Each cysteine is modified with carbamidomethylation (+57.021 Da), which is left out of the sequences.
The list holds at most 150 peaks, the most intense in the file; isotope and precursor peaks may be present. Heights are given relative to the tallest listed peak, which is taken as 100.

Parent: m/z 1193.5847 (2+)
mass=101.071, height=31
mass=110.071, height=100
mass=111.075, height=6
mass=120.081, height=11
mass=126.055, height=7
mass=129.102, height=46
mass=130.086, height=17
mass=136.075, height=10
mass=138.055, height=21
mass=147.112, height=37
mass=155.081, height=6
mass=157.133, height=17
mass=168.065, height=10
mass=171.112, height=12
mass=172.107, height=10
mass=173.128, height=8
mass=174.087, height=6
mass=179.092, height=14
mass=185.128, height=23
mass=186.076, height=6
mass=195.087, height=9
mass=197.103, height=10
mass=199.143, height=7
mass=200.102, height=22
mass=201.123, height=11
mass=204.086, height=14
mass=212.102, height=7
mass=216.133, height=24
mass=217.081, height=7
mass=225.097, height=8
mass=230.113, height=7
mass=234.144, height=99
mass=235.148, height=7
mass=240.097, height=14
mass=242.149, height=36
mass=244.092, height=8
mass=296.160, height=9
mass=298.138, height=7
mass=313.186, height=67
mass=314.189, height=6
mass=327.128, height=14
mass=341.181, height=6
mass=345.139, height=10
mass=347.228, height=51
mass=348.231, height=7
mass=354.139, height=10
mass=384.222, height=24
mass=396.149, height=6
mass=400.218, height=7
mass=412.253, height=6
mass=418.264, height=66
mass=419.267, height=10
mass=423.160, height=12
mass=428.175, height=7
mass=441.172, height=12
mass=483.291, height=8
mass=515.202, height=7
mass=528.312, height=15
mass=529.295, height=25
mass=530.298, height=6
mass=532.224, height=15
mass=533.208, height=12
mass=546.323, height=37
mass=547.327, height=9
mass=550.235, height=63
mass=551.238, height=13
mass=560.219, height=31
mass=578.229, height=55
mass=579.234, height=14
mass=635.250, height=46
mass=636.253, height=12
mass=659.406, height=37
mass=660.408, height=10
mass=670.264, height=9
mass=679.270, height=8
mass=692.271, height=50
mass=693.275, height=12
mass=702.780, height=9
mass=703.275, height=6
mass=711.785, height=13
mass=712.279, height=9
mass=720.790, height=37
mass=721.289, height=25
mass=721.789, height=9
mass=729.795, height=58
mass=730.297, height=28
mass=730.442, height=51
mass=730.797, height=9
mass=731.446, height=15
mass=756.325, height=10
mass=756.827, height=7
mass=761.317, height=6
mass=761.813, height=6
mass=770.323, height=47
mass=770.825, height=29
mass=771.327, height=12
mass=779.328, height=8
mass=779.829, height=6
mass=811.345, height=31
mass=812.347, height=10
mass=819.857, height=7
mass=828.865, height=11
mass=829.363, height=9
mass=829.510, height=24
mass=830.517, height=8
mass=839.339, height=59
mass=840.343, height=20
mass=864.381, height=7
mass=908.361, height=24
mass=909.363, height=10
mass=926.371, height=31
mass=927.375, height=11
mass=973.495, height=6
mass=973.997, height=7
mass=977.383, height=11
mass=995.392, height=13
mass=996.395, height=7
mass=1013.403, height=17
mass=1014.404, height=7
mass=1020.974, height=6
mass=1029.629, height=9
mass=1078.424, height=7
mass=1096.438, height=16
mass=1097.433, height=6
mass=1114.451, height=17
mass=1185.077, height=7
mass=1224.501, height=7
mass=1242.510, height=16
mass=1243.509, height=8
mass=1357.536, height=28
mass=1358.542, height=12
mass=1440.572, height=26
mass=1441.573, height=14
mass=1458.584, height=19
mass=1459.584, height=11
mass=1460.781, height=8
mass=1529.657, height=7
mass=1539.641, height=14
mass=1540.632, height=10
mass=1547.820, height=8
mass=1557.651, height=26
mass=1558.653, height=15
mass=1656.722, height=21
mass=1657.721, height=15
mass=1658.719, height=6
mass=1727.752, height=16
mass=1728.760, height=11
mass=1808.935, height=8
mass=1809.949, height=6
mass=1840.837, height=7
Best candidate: (pyro)-QQNSHGGFSSTQDTVVALQALSK (prob. 99%)
Modifications: cyclisation to pyroglutamate on the N-terminus
Chemical formula: C101H160N30O37
Calculated mass: 2385.1561 Da
Share of listed intensity explained: 90%
Neutral mass: 2385.155 Da
Stretches of unproven order: Q1-Q2
Peak annotations:
* 101.071 = immonium Q
* 110.071 = immonium H
* 111.075 = immonium H iso1
* 120.081 = immonium F
* 129.102 = y1-H2O
* 130.086 = y1-NH3
* 147.112 = y1
* 157.133 = internal AL-CO
* 171.112 = internal VA
* 172.107 = internal QA-CO
* 173.128 = internal TV-CO
* 185.128 = internal AL
* 195.087 = internal HG
* 197.103 = internal SH-CO
* 199.143 = internal VV
* 200.102 = internal QA
* 201.123 = internal TV
* 212.102 = a2
* 216.133 = y2-H2O
* 217.081 = internal DT
* 225.097 = internal SH
* 230.113 = internal TQ
* 234.144 = y2
* 235.148 = y2 iso1
* 240.097 = b2
* 242.149 = internal LQ
* 244.092 = internal QD
* 313.186 = internal ALQ
* 314.189 = internal ALQ iso1
* 327.128 = internal TQD-H2O
* 345.139 = internal TQD
* 347.228 = y3
* 348.231 = y3 iso1
* 354.139 = b3
* 384.222 = internal ALQA
* 400.218 = internal QALS
* 412.253 = internal VALQ
* 418.264 = y4
* 419.267 = y4 iso1
* 423.160 = b4-H2O
* 441.172 = b4
* 528.312 = y5-H2O
* 529.295 = y5-NH3
* 530.298 = y5-NH3 iso1
* 546.323 = y5
* 547.327 = y5 iso1
* 550.235 = a5
* 551.238 = a5 iso1
* 560.219 = b5-H2O
* 578.229 = b5
* 579.234 = b5 iso1
* 635.250 = b6
* 636.253 = b6 iso1
* 659.406 = y6
* 660.408 = y6 iso1
* 670.264 = b13-H2O²⁺
* 679.270 = b13²⁺
* 692.271 = b7
* 693.275 = b7 iso1
* 720.790 = b14-H2O²⁺
* 721.289 = b14-H2O²⁺ iso1
* 721.789 = b14-H2O²⁺ iso2
* 729.795 = b14²⁺
* 730.297 = b14²⁺ iso1
* 730.442 = y7
* 730.797 = b14²⁺ iso2
* 731.446 = y7 iso1
* 770.323 = b15-H2O²⁺
* 770.825 = b15-H2O²⁺ iso1
* 771.327 = b15-H2O²⁺ iso2
* 779.328 = b15²⁺
* 779.829 = b15²⁺ iso1
* 811.345 = a8
* 812.347 = a8 iso1
* 819.857 = b16-H2O²⁺
* 828.865 = b16²⁺
* 829.363 = b16²⁺ iso1
* 829.510 = y8
* 830.517 = y8 iso1
* 839.339 = b8
* 840.343 = b8 iso1
* 864.381 = b17²⁺
* 908.361 = b9-H2O
* 909.363 = b9-H2O iso1
* 926.371 = b9
* 927.375 = b9 iso1
* 973.495 = y19²⁺
* 973.997 = y19²⁺ iso1
* 995.392 = b10-H2O
* 996.395 = b10-H2O iso1
* 1013.403 = b10
* 1014.404 = b10 iso1
* 1029.629 = y10
* 1096.438 = b11-H2O
* 1097.433 = b11-H2O iso1
* 1114.451 = b11
* 1185.077 = precursor-NH3²⁺
* 1224.501 = b12-H2O
* 1242.510 = b12
* 1243.509 = b12 iso1
* 1357.536 = b13
* 1358.542 = b13 iso1
* 1440.572 = b14-H2O
* 1441.573 = b14-H2O iso1
* 1458.584 = b14
* 1459.584 = b14 iso1
* 1460.781 = y14
* 1529.657 = a15
* 1539.641 = b15-H2O
* 1540.632 = b15-H2O iso1
* 1547.820 = y15
* 1557.651 = b15
* 1558.653 = b15 iso1
* 1656.722 = b16
* 1657.721 = b16 iso1
* 1658.719 = b16 iso2
* 1727.752 = b17
* 1728.760 = b17 iso1
* 1808.935 = y18
* 1809.949 = y18 iso1
* 1840.837 = b18

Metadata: The material is from Rattus norvegicus. Sample details: method: nanoLC-MS/MS, data-dependent acquisition, label-free. The protease used was trypsin.